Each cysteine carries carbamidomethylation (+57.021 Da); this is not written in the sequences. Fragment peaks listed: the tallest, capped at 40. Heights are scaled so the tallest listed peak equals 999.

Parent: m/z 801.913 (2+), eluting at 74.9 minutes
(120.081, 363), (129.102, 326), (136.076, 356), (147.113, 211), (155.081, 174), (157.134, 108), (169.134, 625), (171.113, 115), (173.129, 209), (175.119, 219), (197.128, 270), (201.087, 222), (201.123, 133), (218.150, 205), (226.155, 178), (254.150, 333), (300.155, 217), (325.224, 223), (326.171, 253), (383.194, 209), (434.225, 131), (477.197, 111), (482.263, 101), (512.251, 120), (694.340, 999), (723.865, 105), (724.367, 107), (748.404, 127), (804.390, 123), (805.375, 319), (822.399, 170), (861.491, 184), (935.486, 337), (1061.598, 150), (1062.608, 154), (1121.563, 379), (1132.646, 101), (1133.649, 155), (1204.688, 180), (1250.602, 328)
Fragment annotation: {"a2": 129.102, "Y immonium": 136.076, "y1": 147.113, "int GP": 155.081, "int PV-CO": 169.134, "int PV": 197.128, "y2-NH3": 201.123, "y2": 218.150, "a3": 226.155, "b3": 254.150, "int PVE": 326.171, "int GPVE": 383.194, "y4": 434.225, "int PYTD": 477.197, "b5": 482.263, "int PVEW": 512.251, "y6": 694.340, "y12^2": 723.865, "y12^2 13C": 724.367, "y7-H2O": 804.390, "y7-NH3": 805.375, "y7": 822.399, "y8": 935.486, "y9": 1121.563, "y10": 1250.602}
Candidates, best first:
1. VGPVEWLQPYTDAK | 99%
Modified residues: none | Theoretical neutral mass: 1601.8090 Da | Bond coverage: 10 of 13 | Taxon: Ectocarpus siliculosus | Observed mass: 1601.811 Da | Order taken from the database: V1-G2, P9-Y10, T11-D12

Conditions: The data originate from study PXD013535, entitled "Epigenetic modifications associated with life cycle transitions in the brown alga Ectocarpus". Sample: Ectocarpus siliculosus. Recorded for this sample: strain: Ec32; material: histones from isolated nuclei; extract: acid-extracted histones, SDS-PAGE gel band, protease digest. Protease for the digest: trypsin. The peptide ions were fragmented by HCD; the mass spectrometer was Q Exactive HF-X.